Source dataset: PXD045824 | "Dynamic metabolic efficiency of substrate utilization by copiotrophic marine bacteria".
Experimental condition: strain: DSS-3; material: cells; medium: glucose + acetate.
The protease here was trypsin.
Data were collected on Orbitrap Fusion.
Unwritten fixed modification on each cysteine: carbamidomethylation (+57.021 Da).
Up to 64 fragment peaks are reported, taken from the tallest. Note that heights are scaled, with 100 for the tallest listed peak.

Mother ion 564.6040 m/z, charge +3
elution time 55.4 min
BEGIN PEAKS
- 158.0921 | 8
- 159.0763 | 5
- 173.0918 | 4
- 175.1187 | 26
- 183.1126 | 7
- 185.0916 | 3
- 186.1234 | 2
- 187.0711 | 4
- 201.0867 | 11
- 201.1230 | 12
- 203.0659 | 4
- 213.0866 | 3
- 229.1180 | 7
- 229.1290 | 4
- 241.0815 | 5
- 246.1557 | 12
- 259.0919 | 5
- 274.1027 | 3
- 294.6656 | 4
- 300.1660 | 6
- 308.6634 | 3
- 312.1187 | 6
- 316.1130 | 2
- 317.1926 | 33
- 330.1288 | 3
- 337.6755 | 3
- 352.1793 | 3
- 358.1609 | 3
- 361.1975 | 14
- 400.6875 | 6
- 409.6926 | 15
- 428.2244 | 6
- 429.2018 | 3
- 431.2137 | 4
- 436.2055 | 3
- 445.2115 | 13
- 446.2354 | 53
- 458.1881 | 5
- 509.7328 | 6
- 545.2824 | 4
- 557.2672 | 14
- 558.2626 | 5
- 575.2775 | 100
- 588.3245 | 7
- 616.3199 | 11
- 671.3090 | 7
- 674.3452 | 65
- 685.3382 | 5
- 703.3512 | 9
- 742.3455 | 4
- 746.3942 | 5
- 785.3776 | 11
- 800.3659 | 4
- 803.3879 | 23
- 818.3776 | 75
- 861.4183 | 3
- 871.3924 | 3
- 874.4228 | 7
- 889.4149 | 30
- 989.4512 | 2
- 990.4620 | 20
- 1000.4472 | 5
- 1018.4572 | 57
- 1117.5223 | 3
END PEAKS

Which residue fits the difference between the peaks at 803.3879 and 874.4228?
The peaks are 71.0349 apart, matching alanine (A) with residue mass 71.0371.

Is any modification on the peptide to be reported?
None to report.

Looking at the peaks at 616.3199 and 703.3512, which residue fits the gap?
The observed gap, 87.0313, agrees with the residue mass of serine (S), 87.0320.

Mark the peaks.
| m/z | ion |
|---|---|
| 175.1187 | y1 |
| 246.1557 | y2 |
| 317.1926 | y3 |
| 446.2354 | y4 |
| 575.2775 | y5 |
| 674.3452 | y6 |
| 337.6755 | y6^2+ |
| 803.3879 | y7 |
| 874.4228 | y8 |
| 989.4512 | y9 |
| 361.1975 | b3 |
| 545.2824 | b5 |
| 616.3199 | b6 |
| 308.6634 | b6^2+ |
| 703.3512 | b7 |
| 352.1793 | b7^2+ |
| 818.3776 | b8 |
| 409.6926 | b8^2+ |
| 889.4149 | b9 |
| 445.2115 | b9^2+ |
| 1018.4572 | b10 |
| 509.7328 | b10^2+ |
| 1117.5223 | b11 |
| 158.0921 | y1-NH3 |
| 229.1290 | y2-NH3 |
| 300.1660 | y3-NH3 |
| 428.2244 | y4-H2O |
| 557.2672 | y5-H2O |
| 785.3776 | y7-H2O |
| 685.3382 | b7-H2O |
| 800.3659 | b8-H2O |
| 400.6875 | b8-H2O^2+ |
| 436.2055 | b9-H2O^2+ |
| 1000.4472 | b10-H2O |
| 588.3245 | a6 |
| 861.4183 | a9 |
| 990.4620 | a10 |
| 159.0763 | int SA |
| 173.0918 | int AE-CO |
| 185.0916 | int PS |
| 187.0711 | int DA |
| 201.0867 | int AE |
| 201.1230 | int EV-CO |
| 203.0659 | int SD |
| 229.1180 | int EV |
| 241.0815 | int EE-H2O |
| 259.0919 | int EE |
| 274.1027 | int ASD |
| 312.1187 | int EEA-H2O |
| 316.1130 | int DAE |
| 330.1288 | int EEA |
| 358.1609 | int EVE |
| 458.1881 | int PSASD |

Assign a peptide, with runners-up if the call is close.
FGRPSASDAEVEEAAR
Match probability: 99%

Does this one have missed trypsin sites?
None.

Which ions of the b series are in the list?
b3, b5, b6, b7, b8, b9, b10 and b11.

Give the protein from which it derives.
ABC transporter, ATP binding/permease protein (SPO3005, Q5LP45, Ruegeria pomeroyi), residues 496 to 511.

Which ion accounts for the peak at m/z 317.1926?
Peak at m/z 317.1926, assigned y3: the last 3 residues (AAR), charge 1+.